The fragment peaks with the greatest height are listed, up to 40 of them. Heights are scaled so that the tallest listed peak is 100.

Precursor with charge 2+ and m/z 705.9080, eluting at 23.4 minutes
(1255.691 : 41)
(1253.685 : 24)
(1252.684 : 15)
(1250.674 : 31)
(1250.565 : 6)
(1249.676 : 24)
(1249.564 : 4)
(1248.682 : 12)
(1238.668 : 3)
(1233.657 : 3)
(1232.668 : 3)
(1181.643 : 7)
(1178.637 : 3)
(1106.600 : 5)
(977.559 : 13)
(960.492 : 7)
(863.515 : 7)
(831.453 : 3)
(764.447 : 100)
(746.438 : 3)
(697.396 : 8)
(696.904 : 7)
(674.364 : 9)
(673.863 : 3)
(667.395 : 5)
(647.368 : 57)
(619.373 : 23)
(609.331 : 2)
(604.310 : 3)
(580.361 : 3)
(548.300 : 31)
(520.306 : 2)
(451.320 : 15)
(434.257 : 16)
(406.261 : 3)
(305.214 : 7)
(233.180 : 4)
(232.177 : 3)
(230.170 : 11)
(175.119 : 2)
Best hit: [TMTpro]-ENVPSEK[TMTpro] (confidence 99%)
Calculated mass: 1409.8011 Da | Precursor error: +0.2 ppm | Bond coverage: 6 of 6 | Source protein: Isoform 3 of Rap guanine nucleotide exchange factor 4 (Rapgef4, Q9EQZ6-3) | Location: 178-184 | Neutral mass: 1409.801 Da
Explained peaks:
451.320  y1
580.361  y2
667.395  y3
764.447  y4
863.515  y5
977.559  y6
434.257  b1
548.300  b2
647.368  b3
831.453  b5
960.492  b6
746.438  y4-H2O
406.261  a1
520.306  a2
619.373  a3
696.904  precursor-H2O²⁺
697.396  precursor-NH3²⁺
305.214  intact tag

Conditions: The sample was sourced from Mus musculus. Conditions of this sample: extract: streptavidin-enriched biotinylated proteins; fraction: fraction 3. Protein cleavage by trypsin. Fragmented using HCD.